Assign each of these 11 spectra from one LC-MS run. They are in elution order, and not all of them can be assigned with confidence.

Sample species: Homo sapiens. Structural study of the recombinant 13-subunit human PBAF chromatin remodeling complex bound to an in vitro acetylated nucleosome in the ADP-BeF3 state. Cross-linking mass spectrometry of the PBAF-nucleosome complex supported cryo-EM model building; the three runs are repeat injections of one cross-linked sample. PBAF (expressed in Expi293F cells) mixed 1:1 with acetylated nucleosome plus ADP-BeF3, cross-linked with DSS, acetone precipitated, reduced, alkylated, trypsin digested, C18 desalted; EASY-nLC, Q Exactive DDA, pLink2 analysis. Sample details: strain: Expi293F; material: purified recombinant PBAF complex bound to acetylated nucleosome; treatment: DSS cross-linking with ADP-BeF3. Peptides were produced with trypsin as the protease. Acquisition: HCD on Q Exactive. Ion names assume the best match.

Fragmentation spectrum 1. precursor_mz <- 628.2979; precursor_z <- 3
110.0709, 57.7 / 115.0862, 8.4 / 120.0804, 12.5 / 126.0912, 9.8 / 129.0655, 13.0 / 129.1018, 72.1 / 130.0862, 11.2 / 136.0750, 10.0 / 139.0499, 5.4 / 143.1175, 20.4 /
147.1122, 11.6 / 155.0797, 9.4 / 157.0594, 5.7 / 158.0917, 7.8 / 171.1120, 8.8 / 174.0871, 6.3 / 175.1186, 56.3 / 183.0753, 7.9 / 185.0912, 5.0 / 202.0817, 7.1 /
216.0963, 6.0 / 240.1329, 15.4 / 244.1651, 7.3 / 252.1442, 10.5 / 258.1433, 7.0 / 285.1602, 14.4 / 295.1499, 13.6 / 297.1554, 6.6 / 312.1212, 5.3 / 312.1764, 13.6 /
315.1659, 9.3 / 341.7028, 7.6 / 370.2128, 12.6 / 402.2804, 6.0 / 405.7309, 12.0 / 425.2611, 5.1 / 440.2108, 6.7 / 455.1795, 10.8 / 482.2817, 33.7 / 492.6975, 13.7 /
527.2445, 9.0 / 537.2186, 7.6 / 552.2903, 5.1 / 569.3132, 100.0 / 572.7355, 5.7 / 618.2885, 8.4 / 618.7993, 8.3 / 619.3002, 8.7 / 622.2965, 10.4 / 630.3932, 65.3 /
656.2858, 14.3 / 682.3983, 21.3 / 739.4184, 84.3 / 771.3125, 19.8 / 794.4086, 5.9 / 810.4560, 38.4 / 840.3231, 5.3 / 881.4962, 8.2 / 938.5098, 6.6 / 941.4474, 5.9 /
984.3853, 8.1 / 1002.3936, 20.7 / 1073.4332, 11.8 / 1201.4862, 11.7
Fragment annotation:
mz,ion
175.1186,y1 +R
312.1764,y2 +H
425.2611,y3 +L
482.2817,y4 +G
569.3132,y5 +S
285.1602,y5^2
682.3983,y6 +L
341.7028,y6^2
739.4184,y7 +G
370.2128,y7^2
810.4560,y8 +A
405.7309,y8^2
881.4962,y9 +A
938.5098,y10 +G
183.0753,b2 +[Glu->pyro-Glu]-EA
312.1212,b3 +E
440.2108,b4 +K
527.2445,b5 +S
656.2858,b6 +E
771.3125,b7 +D
1002.3936,b10 +SSG
1073.4332,b11 +A
537.2186,b11^2
572.7355,b12^2 +A
1201.4862,b13 +G
158.0917,y1-17
295.1499,y2-17
552.2903,y5-17
840.3231,b8-18
984.3853,b10-18
492.6975,b10-18^2
155.0797,a2
622.2965,parent-18^3
129.0655,internal-GA
143.1175,internal-GL-28
171.1120,internal-GL
216.0963,internal-SGA
240.1329,internal-EK-18
258.1433,internal-EK
315.1659,internal-GLSG
110.0709,H immonium
Hits:
  [Glu->pyro-Glu]-EAEKSEDSSGAAGLSGLHR, 70%
  something unlisted, 30%

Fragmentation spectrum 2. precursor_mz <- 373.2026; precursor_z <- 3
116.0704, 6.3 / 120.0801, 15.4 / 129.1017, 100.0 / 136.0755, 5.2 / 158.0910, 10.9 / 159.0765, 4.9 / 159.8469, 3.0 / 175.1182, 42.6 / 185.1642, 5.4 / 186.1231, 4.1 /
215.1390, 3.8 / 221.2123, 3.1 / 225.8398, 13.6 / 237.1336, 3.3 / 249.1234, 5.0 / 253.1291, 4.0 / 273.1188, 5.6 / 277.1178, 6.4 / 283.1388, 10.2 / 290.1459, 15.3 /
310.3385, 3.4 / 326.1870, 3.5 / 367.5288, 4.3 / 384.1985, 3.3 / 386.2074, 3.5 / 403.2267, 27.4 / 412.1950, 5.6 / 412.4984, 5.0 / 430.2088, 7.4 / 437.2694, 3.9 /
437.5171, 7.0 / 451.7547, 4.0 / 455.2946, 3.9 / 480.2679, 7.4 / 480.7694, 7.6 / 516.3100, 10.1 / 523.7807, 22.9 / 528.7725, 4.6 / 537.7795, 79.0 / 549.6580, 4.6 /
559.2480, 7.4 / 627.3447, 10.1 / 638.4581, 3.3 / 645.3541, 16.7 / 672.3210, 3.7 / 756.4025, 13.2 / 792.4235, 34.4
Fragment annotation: no assignments
Hits: unassigned

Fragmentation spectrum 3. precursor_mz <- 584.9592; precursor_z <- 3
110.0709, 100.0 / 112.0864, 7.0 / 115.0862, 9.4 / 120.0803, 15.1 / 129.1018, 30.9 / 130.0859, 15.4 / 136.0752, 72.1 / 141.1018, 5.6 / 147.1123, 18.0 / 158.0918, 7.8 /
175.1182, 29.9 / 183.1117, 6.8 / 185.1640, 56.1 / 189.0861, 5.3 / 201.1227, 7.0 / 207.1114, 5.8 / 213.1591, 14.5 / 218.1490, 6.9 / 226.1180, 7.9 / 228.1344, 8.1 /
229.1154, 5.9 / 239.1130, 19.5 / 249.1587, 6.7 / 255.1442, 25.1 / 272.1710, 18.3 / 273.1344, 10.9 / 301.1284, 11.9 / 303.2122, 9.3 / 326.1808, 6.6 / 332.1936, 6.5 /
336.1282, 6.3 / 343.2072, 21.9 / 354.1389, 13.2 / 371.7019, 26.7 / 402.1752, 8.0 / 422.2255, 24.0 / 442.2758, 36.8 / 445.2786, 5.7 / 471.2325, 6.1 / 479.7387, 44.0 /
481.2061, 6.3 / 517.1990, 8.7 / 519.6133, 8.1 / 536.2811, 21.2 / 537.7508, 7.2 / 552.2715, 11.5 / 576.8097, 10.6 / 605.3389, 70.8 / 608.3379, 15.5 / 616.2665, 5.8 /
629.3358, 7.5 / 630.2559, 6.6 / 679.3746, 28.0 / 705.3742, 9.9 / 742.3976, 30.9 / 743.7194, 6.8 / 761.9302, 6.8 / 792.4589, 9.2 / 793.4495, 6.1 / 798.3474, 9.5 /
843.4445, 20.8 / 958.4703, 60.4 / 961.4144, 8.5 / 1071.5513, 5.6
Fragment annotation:
mz,ion
147.1123,y1 +K
218.1490,y2 +A
332.1936,y3 +N
445.2786,y4 +I
608.3379,y5 +Y
679.3746,y6 +A
792.4589,y7 +L
630.2559,b5
798.3474,b7 +PA
961.4144,b8 +Y
481.2061,b8^2
537.7508,b9^2 +L
129.1018,y1-18
130.0859,y1-17
201.1227,y2-17
207.1114,a2
110.0709,H immonium
136.0752,Y immonium
Hits:
  AYH[Carbamidomethyl]NSPAYLAYINAK, 40%
  [Carbamidomethyl]-AYHNSPAYLAYINAK, 30%
  something unlisted, 30%

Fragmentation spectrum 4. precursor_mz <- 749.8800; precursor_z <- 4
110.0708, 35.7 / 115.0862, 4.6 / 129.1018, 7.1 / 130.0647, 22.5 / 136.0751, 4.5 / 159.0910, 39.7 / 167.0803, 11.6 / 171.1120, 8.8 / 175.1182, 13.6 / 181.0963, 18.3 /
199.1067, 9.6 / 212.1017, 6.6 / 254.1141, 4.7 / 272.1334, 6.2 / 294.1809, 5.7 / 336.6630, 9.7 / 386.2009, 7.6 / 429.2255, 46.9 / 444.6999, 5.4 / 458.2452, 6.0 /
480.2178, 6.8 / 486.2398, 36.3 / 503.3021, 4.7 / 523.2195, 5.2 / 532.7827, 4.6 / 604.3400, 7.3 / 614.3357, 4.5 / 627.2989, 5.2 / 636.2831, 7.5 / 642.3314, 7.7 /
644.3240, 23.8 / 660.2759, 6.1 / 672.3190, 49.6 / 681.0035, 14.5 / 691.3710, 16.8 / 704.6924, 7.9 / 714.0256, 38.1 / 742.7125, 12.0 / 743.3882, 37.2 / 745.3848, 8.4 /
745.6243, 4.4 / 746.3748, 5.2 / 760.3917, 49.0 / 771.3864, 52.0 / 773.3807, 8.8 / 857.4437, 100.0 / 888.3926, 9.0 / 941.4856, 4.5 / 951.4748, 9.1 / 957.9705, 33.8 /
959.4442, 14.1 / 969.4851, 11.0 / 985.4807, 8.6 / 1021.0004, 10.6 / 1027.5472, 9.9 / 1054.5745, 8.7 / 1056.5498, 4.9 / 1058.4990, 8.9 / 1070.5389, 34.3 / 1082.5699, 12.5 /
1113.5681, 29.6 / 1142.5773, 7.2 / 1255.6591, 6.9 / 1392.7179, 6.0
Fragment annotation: no assignments
Hits: no reliable match

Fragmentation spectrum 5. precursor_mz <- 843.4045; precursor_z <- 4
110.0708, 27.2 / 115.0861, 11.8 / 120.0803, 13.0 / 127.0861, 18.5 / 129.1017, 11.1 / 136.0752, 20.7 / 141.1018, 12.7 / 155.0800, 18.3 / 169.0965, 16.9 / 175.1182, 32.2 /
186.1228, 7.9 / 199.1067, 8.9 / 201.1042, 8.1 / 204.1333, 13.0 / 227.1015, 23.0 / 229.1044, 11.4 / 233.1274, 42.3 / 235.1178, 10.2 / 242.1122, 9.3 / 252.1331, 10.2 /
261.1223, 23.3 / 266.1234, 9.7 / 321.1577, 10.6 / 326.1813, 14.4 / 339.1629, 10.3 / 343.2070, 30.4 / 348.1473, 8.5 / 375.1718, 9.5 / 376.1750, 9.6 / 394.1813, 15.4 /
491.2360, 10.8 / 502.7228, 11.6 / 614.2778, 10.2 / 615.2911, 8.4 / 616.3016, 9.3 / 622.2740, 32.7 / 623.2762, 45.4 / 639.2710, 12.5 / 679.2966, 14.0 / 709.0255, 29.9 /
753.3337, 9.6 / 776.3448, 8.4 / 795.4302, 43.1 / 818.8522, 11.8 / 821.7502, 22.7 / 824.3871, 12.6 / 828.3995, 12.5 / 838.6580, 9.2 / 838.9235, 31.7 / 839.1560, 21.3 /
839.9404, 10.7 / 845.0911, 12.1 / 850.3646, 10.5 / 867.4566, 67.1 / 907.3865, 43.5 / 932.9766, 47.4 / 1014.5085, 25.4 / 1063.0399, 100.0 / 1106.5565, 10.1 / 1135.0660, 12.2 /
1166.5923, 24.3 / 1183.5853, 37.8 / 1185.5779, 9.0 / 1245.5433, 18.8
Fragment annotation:
mz,ion
175.1182,y1 +R
343.2070,y3 +PA
828.3995,y8
1166.5923,y12
795.4302,y16^2
867.4566,y18^2 +GS
932.9766,y19^2 +M
1014.5085,y20^2 +Y
1063.0399,y21^2 +P
709.0255,y21^3
1106.5565,y22^2 +S
1135.0660,y23^2 +G
1183.5853,y24^2 +P
821.7502,y25^3 +P
622.2740,b6
850.3646,b8 +PM
907.3865,b9 +G
502.7228,b10^2 +P
1245.5433,b13 +PGS
623.2762,b13^2
753.3337,b15^2 +PY
818.8522,b16^2 +M
824.3871,b25^3
326.1813,y3-17
348.1473,b3-18
201.1042,a2
838.6580,parent-18^4
127.0861,internal-GP-28
141.1018,internal-AP-28
155.0800,internal-GP
169.0965,internal-AP
199.1067,internal-EP-28
227.1015,internal-EP
233.1274,internal-PY-28
235.1178,internal-PH
242.1122,internal-PGS
252.1331,internal-GPP
261.1223,internal-PY
266.1234,internal-HQ
339.1629,internal-PPGS
394.1813,internal-HQGA
491.2360,internal-PHQGA
110.0708,H immonium
136.0752,Y immonium
Hits:
  MPHQGAPMGPPGSPYMGSPAVRPGLAPAGMEPAR via the M+1 peak, 99%
Elemental formula: C146H229N43O41S4
Calculated monoisotopic mass: 3368.6039 Da
Matched intensity: 81%
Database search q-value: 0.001
Source protein: SWI/SNF-related matrix-associated actin-dependent regulator of chromatin subfamily D member 3 (SMARCD3, Q6STE5)

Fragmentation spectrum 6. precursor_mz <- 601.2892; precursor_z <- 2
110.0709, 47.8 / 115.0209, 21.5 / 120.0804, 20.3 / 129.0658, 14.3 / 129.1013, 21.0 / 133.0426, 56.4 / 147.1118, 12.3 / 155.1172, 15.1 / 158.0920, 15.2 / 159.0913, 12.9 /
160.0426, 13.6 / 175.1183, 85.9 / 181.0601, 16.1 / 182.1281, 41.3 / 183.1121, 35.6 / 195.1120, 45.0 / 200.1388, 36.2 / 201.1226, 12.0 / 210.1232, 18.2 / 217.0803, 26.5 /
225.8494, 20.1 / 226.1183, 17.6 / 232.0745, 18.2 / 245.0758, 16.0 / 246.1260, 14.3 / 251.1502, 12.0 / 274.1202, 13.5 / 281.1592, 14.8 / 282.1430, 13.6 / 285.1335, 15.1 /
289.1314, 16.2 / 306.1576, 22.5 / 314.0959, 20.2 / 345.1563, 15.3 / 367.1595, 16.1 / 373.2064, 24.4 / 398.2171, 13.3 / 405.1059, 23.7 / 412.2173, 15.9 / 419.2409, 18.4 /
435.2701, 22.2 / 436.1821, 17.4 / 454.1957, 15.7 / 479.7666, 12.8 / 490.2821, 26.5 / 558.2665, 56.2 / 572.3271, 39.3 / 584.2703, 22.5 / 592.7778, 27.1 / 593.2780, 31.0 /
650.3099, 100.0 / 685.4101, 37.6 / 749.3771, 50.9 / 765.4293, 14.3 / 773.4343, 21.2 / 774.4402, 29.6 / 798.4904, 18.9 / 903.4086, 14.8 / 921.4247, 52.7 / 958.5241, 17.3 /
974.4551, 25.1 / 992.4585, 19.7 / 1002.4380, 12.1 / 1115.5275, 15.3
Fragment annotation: no assignments
Hits: not identified

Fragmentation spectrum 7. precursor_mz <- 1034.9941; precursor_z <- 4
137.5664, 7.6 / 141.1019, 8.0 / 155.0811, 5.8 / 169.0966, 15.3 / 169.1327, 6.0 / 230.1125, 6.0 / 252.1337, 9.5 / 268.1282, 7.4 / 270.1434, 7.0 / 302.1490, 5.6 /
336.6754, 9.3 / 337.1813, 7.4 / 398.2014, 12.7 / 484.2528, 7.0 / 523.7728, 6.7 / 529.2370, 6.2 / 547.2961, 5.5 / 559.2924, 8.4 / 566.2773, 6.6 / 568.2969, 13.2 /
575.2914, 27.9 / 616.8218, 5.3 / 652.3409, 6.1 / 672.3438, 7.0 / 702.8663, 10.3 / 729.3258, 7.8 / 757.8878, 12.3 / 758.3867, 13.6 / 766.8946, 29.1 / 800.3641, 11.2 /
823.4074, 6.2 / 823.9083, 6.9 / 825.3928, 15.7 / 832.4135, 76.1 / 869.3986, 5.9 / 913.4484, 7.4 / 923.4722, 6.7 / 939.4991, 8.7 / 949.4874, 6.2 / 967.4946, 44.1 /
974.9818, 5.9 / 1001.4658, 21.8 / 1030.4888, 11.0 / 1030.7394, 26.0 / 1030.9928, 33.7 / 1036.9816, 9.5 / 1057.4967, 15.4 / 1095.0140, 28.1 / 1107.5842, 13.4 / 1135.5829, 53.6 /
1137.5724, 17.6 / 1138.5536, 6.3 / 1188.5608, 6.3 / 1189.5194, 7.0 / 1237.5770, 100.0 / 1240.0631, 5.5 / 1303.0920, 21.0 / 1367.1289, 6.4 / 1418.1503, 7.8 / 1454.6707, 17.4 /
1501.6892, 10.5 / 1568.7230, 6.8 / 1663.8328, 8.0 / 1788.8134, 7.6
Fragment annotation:
mz,ion
729.3258,y5
800.3641,y6 +A
913.4484,y7 +L
1454.6707,y11
1568.7230,y12 +N
1788.8134,y14 +GY
1095.0140,y18^2
1237.5770,y21^2 +PST
825.3928,y21^3
1303.0920,y22^2 +M
1367.1289,y23^2 +Q
1501.6892,y26^2 +PAT
1001.4658,y26^3
1057.4967,y28^3 +PA
575.2914,b5
672.3438,b6 +P
336.6754,b6^2
967.4946,b9 +PPT
484.2528,b9^2
1135.5829,b11 +PA
568.2969,b11^2
616.8218,b12^2 +P
652.3409,b13^2 +A
702.8663,b14^2 +T
766.8946,b15^2 +Q
1663.8328,b16 +M
832.4135,b16^2
974.9818,b19^2 +PST
949.4874,b9-18
523.7728,b10-18^2
559.2924,b11-18^2
757.8878,b15-18^2
758.3867,b15-17^2
823.4074,b16-18^2
823.9083,b16-17^2
547.2961,a5
939.4991,a9
1107.5842,a11
1030.4888,parent-18^4
1030.7394,parent-17^4
141.1019,internal-AP-28
155.0811,internal-PG
169.0966,internal-AP
230.1125,internal-TQ
252.1337,internal-TPA-18
270.1434,internal-TPA
302.1490,internal-PGF
398.2014,internal-PATQ
1030.9928,parent-17^4 13C
Hits:
  RPSYAPPPTPAPATQMPSTPGFVGYNPYSH[Carbamidomethyl]LAYNNYR, 35%
  something unlisted, 65%

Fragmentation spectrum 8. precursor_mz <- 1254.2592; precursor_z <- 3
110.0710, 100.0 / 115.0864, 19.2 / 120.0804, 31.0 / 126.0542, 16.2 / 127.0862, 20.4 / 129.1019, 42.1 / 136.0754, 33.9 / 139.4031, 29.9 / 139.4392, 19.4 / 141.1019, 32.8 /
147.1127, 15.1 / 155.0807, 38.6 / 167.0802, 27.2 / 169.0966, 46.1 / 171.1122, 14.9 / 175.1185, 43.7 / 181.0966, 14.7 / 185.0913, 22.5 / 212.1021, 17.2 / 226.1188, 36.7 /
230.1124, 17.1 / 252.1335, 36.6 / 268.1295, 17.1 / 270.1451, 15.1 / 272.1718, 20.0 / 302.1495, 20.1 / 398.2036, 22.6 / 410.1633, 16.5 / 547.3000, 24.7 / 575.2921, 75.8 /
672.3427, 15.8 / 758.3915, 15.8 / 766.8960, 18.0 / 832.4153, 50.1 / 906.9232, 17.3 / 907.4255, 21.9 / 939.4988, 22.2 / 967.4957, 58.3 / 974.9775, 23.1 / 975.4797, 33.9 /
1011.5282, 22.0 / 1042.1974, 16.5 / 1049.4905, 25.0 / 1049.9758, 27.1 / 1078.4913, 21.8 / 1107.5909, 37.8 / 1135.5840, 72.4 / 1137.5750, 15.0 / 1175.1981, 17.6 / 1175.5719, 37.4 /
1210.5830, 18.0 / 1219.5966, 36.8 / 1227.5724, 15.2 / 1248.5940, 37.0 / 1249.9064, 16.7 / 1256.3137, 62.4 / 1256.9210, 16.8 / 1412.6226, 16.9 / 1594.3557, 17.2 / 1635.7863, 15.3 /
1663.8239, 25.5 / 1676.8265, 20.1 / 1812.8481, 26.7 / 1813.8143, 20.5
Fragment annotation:
mz,ion
410.1633,y3 +YNN
1078.4913,y9
1412.6226,y12 +GYN
1812.8481,y16
906.9232,y16^2
1049.4905,y19^2 +PST
575.2921,b5
672.3427,b6 +P
967.4957,b9 +PPT
1135.5840,b11 +PA
766.8960,b15^2
1663.8239,b16 +M
832.4153,b16^2
974.9775,b19^2 +PST
758.3915,b15-17^2
547.3000,a5
939.4988,a9
1107.5909,a11
1248.5940,parent-17^3
252.1335,internal-TPA-18
270.1451,internal-TPA
302.1495,internal-PGF
398.2036,internal-PATQ
110.0710,H immonium
120.0804,F immonium
136.0754,Y immonium
907.4255,y16^2 13C
975.4797,b19^2 13C
Hits:
  RPSYAPPPTPAPATQMPSTPGFVGYNPYSHLAYNN, 90%
Elemental formula: C172H246N44O50S
Calculated monoisotopic mass: 3759.7780 Da
Matched intensity: 51%
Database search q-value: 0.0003
Source protein: SWI/SNF-related matrix-associated actin-dependent regulator of chromatin subfamily E member 1 (SMARCE1, Q969G3)

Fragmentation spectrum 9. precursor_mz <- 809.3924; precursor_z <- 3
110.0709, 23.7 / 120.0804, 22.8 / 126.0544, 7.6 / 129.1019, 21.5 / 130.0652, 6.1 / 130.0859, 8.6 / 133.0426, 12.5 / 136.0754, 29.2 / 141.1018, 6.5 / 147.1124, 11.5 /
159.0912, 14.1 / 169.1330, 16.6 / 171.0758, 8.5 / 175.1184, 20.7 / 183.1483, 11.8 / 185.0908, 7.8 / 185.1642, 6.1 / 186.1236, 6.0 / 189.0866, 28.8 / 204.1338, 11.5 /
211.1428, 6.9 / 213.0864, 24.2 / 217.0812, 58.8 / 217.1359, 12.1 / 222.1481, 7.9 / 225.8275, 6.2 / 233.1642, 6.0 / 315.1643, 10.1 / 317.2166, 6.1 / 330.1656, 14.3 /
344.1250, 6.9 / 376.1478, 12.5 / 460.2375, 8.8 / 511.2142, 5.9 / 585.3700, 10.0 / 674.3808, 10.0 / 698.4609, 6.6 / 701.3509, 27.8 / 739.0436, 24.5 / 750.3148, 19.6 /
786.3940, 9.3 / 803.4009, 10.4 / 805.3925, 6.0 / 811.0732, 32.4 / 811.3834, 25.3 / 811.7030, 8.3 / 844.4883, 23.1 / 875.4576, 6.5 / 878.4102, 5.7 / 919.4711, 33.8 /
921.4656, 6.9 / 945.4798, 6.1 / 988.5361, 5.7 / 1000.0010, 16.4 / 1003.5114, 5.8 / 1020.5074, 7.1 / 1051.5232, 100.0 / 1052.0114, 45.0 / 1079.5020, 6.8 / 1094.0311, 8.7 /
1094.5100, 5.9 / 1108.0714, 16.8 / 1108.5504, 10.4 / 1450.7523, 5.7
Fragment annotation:
mz,ion
147.1124,y1 +K
204.1338,y2 +G
317.2166,y3 +L
919.4711,y8
460.2375,y8^2
1079.5020,y9 +C[Carbamidomethyl]
315.1643,b2 +KE[Carbamidomethyl]
674.3808,b5 +VFL
875.4576,b7 +SN
988.5361,b8 +L
129.1019,y1-18
130.0859,y1-17
186.1236,y2-18
805.3925,y7-17
803.4009,parent-18^3
120.0804,F immonium
133.0426,C(cam) immonium
Hits:
  KE[Carbamidomethyl]VFLSNLEETC[Carbamidomethyl]PMTC[Carbamidomethyl]ILGK, 30%
  [Carbamidomethyl]-KEVFLSNLEETC[Carbamidomethyl]PMTC[Carbamidomethyl]ILGK, 25%
  K[Carbamidomethyl]EVFLSNLEETC[Carbamidomethyl]PMTC[Carbamidomethyl]ILGK, 25%
Source protein: Protein polybromo-1 (PBRM1, Q86U86)

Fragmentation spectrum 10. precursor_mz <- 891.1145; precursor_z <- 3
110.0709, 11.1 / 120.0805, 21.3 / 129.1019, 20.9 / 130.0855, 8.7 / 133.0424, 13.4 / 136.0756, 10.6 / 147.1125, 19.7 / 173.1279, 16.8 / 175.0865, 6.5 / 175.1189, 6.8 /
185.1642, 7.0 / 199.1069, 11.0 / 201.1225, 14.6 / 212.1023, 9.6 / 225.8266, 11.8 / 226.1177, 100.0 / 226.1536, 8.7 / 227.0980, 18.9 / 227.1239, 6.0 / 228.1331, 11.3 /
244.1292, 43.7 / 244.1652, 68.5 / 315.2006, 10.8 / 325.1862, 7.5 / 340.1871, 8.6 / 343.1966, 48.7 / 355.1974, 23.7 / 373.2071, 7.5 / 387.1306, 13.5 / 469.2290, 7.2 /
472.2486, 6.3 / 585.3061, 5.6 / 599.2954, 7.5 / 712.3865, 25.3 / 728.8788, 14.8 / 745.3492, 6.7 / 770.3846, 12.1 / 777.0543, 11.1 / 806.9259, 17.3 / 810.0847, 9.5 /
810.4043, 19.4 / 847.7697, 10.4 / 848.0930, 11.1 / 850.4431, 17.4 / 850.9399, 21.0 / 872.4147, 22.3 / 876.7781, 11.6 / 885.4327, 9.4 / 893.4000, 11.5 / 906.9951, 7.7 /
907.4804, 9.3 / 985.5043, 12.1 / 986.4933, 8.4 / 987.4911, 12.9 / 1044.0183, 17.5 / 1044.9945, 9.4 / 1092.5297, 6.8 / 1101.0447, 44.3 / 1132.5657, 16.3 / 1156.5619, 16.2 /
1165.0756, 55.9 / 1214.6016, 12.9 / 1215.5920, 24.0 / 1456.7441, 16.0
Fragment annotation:
mz,ion
147.1125,y1 +K
244.1652,y2 +P
373.2071,y3 +E
712.3865,y6 +PEI
872.4147,y7 +C[Carbamidomethyl]
985.5043,y8 +L
1132.5657,y9 +F
1456.7441,y12 +PNI
728.8788,y12^2
806.9259,y13^2 +R
850.4431,y14^2 +S
906.9951,y15^2 +L
1044.0183,y17^2 +NC[Carbamidomethyl]
1101.0447,y18^2 +N
1165.0756,y19^2 +Q
777.0543,y19^3
847.7697,y21^3 +LV
244.1292,b2 +[Carbamyl]-SL
343.1966,b3 +V
585.3061,b5 +QN
1215.5920,b10
770.3846,b13^2 +PNI
1214.6016,b20^2
129.1019,y1-18
130.0855,y1-17
226.1536,y2-18
355.1974,y3-18
1092.5297,y18-17^2
1156.5619,y19-17^2
226.1177,b2-18
325.1862,b3-18
599.2954,b10-18^2
315.2006,a3
885.4327,parent-17^3
173.1279,internal-LS-28
201.1225,internal-LS
212.1023,internal-PN
228.1331,internal-VQ
340.1871,internal-PEI
387.1306,internal-C[Carbamidomethyl]PE
469.2290,internal-PEIE
120.0805,F immonium
133.0424,C(cam) immonium
227.1239,b2-18 13C
850.9399,y14^2 13C
Hits:
  [Carbamyl]-SLVQNNC[Carbamidomethyl]LSRPNIFLC[Carbamidomethyl]PEIEPK, 90%
Elemental formula: C115H187N33O36S2
Calculated monoisotopic mass: 2670.3258 Da
Matched intensity: 82%
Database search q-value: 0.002
Source protein: SWI/SNF complex subunit SMARCC2 (SMARCC2, Q8TAQ2)

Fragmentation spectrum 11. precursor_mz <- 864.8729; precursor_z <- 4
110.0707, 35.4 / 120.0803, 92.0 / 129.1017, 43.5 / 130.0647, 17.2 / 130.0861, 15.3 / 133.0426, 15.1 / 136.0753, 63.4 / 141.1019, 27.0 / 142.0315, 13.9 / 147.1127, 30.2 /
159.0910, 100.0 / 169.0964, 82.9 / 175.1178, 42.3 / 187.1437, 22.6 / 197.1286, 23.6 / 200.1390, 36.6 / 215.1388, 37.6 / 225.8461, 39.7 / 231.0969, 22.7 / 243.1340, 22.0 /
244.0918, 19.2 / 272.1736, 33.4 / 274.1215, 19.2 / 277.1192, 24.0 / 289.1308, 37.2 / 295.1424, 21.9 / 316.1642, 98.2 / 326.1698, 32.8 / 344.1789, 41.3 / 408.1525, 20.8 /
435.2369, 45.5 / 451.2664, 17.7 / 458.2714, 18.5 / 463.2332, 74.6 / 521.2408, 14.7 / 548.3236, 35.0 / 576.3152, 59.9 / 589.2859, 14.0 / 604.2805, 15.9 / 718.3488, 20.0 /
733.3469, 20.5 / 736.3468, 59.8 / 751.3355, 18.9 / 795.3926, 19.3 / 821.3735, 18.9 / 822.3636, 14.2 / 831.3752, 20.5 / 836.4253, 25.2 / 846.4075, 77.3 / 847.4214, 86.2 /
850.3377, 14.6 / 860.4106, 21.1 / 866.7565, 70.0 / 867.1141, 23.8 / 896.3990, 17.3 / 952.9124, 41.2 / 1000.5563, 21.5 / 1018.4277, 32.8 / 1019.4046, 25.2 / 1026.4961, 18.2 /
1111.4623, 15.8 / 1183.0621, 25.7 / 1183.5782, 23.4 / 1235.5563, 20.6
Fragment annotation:
mz,ion
175.1178,y1 +R
458.2714,y4 +PVS
1026.4961,y9
831.3752,y14^2
952.9124,y16^2 +NE
1018.4277,y17^2 +M
1111.4623,y18^2 +W
822.3636,y20^3 +NE
1235.5563,b10
272.1736,a2
120.0803,F immonium
136.0753,Y immonium
159.0910,W immonium
Hits:
  WILDTDTFNEWMNEEDYEVND[Dehydrated]DKNPVSR, 15%
  WILDTDTFNEWMNEEDYEVNDD[Dehydrated]KNPVSR, 15%
  WILDTDTFNEWMNEED[Dehydrated]YEVNDDKNPVSR, 5%
  something unlisted, 65%